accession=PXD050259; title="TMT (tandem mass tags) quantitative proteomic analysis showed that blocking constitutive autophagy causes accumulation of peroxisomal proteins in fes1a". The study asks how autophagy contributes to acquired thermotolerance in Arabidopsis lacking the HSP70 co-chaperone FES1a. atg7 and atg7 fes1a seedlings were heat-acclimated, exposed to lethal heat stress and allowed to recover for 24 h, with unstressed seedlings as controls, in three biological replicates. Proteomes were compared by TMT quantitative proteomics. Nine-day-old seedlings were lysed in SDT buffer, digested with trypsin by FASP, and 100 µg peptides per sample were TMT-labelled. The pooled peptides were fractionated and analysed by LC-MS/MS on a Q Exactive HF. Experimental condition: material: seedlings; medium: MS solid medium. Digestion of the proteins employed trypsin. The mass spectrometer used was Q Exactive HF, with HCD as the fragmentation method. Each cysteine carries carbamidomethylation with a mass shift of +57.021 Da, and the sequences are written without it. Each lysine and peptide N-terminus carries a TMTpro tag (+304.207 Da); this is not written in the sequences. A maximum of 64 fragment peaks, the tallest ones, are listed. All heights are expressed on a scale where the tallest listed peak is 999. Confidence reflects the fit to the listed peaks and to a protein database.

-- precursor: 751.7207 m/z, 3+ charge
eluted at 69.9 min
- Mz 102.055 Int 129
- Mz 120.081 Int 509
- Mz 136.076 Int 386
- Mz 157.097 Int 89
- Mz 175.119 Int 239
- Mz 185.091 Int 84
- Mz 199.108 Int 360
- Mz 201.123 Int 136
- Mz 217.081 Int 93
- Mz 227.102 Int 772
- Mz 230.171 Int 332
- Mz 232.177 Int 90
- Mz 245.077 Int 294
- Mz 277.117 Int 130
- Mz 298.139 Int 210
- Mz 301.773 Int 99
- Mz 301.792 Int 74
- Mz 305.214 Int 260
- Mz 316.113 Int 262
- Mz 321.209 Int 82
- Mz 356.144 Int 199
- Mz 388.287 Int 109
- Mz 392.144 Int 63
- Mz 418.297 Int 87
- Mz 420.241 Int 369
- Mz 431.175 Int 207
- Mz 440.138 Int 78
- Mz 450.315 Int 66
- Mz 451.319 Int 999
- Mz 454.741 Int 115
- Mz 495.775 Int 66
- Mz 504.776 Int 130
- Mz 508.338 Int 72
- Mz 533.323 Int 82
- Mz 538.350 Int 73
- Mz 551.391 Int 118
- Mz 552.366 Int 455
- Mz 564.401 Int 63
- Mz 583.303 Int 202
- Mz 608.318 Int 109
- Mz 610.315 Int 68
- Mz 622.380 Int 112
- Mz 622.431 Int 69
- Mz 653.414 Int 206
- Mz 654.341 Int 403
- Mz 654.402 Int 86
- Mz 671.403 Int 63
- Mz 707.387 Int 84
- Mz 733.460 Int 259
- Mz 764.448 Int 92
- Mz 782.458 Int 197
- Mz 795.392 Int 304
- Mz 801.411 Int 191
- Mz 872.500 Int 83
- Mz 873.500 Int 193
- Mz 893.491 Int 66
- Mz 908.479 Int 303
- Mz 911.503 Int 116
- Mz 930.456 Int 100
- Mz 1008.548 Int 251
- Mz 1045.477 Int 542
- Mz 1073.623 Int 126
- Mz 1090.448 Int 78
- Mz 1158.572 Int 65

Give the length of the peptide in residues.
It has 14 residues.

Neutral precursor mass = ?
Subtract 1.00728 from the m/z and multiply the result by 3: 2252.140 Da.

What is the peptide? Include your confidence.
N[+0.9840]YAFEDISPEETTK (high, 99%)

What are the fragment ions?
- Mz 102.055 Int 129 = imm E
- Mz 120.081 Int 509 = imm F
- Mz 136.076 Int 386 = imm Y
- Mz 157.097 Int 89 = internal SP-CO
- Mz 175.119 Int 239 = n/a
- Mz 185.091 Int 84 = internal SP
- Mz 199.108 Int 360 = internal PE-CO
- Mz 201.123 Int 136 = internal IS
- Mz 217.081 Int 93 = internal ED-CO
- Mz 227.102 Int 772 = internal PE
- Mz 230.171 Int 332 = n/a
- Mz 232.177 Int 90 = n/a
- Mz 245.077 Int 294 = internal ED
- Mz 277.117 Int 130 = internal FE
- Mz 298.139 Int 210 = n/a
- Mz 301.773 Int 99 = n/a
- Mz 301.792 Int 74 = n/a
- Mz 305.214 Int 260 = intact tag
- Mz 316.113 Int 262 = n/a
- Mz 321.209 Int 82 = n/a
- Mz 356.144 Int 199 = internal PEE
- Mz 388.287 Int 109 = n/a
- Mz 392.144 Int 63 = internal FED
- Mz 418.297 Int 87 = n/a
- Mz 420.241 Int 369 = b1
- Mz 431.175 Int 207 = n/a
- Mz 440.138 Int 78 = n/a
- Mz 450.315 Int 66 = n/a
- Mz 451.319 Int 999 = y1
- Mz 454.741 Int 115 = n/a
- Mz 495.775 Int 66 = y6-H2O++
- Mz 504.776 Int 130 = y6++
- Mz 508.338 Int 72 = n/a
- Mz 533.323 Int 82 = n/a
- Mz 538.350 Int 73 = n/a
- Mz 551.391 Int 118 = n/a
- Mz 552.366 Int 455 = y2
- Mz 564.401 Int 63 = n/a
- Mz 583.303 Int 202 = b2
- Mz 608.318 Int 109 = n/a
- Mz 610.315 Int 68 = n/a
- Mz 622.380 Int 112 = n/a
- Mz 622.431 Int 69 = n/a
- Mz 653.414 Int 206 = y3
- Mz 654.341 Int 403 = b3
- Mz 654.402 Int 86 = n/a
- Mz 671.403 Int 63 = n/a
- Mz 707.387 Int 84 = n/a
- Mz 733.460 Int 259 = n/a
- Mz 764.448 Int 92 = y4-H2O
- Mz 782.458 Int 197 = y4
- Mz 795.392 Int 304 = n/a
- Mz 801.411 Int 191 = b4
- Mz 872.500 Int 83 = n/a
- Mz 873.500 Int 193 = n/a
- Mz 893.491 Int 66 = y5-H2O
- Mz 908.479 Int 303 = n/a
- Mz 911.503 Int 116 = y5
- Mz 930.456 Int 100 = b5
- Mz 1008.548 Int 251 = y6
- Mz 1045.477 Int 542 = b6
- Mz 1073.623 Int 126 = n/a
- Mz 1090.448 Int 78 = n/a
- Mz 1158.572 Int 65 = b7